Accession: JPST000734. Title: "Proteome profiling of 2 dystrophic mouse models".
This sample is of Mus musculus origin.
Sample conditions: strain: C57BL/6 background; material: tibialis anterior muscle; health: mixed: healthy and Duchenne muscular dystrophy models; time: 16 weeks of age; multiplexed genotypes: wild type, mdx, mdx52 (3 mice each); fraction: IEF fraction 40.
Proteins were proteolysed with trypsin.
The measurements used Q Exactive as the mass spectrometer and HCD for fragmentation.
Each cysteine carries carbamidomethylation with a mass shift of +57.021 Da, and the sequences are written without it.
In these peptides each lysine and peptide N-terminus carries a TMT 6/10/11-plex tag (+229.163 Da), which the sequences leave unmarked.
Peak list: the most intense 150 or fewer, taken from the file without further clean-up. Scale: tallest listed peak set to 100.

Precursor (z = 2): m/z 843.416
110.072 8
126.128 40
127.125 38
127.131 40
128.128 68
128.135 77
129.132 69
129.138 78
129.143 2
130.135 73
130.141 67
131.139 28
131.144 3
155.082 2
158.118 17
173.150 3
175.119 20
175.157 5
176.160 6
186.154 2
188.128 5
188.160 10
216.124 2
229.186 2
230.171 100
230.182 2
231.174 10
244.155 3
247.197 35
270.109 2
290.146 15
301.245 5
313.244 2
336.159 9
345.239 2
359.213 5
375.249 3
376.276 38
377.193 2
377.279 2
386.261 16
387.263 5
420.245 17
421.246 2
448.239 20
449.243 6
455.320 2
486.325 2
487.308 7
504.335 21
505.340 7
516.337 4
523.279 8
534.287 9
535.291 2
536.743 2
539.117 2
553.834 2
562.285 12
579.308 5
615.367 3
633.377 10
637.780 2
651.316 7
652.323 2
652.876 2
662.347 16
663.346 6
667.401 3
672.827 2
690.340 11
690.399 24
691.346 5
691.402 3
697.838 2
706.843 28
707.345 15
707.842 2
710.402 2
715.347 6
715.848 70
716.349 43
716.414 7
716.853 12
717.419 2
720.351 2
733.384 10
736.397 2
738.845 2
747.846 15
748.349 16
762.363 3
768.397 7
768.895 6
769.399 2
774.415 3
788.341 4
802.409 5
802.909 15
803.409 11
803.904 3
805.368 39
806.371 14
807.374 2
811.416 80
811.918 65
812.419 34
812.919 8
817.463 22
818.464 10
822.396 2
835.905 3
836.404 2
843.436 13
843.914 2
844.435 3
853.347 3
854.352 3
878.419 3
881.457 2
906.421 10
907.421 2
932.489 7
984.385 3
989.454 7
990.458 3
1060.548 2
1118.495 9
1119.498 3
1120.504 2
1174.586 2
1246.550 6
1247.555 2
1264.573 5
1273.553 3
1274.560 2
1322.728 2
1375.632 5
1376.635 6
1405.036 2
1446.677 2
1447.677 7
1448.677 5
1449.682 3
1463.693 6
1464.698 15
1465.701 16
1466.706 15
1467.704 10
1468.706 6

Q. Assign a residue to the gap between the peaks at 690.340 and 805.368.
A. For a gap of 115.028, the match is aspartate (D), with residue mass 115.027.

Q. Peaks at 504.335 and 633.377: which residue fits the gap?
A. The separation is 129.042, consistent with glutamate (E) at residue mass 129.043.

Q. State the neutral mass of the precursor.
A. 1684.817 Da [(m/z − 1.00728) × 2].

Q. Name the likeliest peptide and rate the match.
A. W(diox)NQDTM(ox)EQK
Confidence: good

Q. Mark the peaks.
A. 126.128 -> tag reporter, 127.125 -> tag reporter, 127.131 -> tag reporter, 128.128 -> tag reporter, 128.135 -> tag reporter, 129.132 -> tag reporter, 129.138 -> tag reporter, 129.143 -> tag reporter, 130.135 -> tag reporter, 130.141 -> tag reporter, 131.139 -> tag reporter, 131.144 -> tag reporter, 230.171 -> intact tag, 231.174 -> intact tag 13C, 376.276 -> y1+, 377.279 -> y1+ 13C, 420.245 -> a1+, 421.246 -> a1+ 13C, 448.239 -> b1+, 449.243 -> b1+ 13C, 486.325 -> y2-H2O+, 487.308 -> y2-NH3+, 504.335 -> y2+, 505.340 -> y2+ 13C, 534.287 -> a2+, 535.291 -> a2+ 13C, 562.285 -> b2+, 615.367 -> y3-H2O+, 633.377 -> y3+, 662.347 -> a3+, 663.346 -> a3+ 13C, 690.340 -> b3+, 691.346 -> b3+ 13C, 716.414 -> y4-CH4SO+, 717.419 -> y4-CH4SO+ 13C, 788.341 -> b4-NH3+, 805.368 -> b4+, 806.371 -> b4+ 13C, 807.374 -> b4+ 13C2, 811.416 -> p-CH4SO++, 811.918 -> p-CH4SO++ 13C, 812.419 -> p-CH4SO++ 13C2, 812.919 -> p-CH4SO++ 13C3, 817.463 -> y5-CH4SO+, 818.464 -> y5-CH4SO+ 13C, 878.419 -> a5+, 881.457 -> y5+, 906.421 -> b5+, 907.421 -> b5+ 13C, 932.489 -> y6-CH4SO+, 989.454 -> b6-CH4SO+, 990.458 -> b6-CH4SO+ 13C, 1060.548 -> y7-CH4SO+, 1118.495 -> b7-CH4SO+, 1119.498 -> b7-CH4SO+ 13C, 1120.504 -> b7-CH4SO+ 13C2, 1174.586 -> y8-CH4SO+, 1246.550 -> b8-CH4SO+, 1247.555 -> b8-CH4SO+ 13C

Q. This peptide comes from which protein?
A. Splicing factor 1 (Sf1, Q64213), residues 22 to 30.

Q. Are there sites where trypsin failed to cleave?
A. Count: 0.

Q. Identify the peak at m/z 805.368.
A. The identity of the m/z 805.368 peak is b4+: the first 4 residues (WNQD), charge 1+.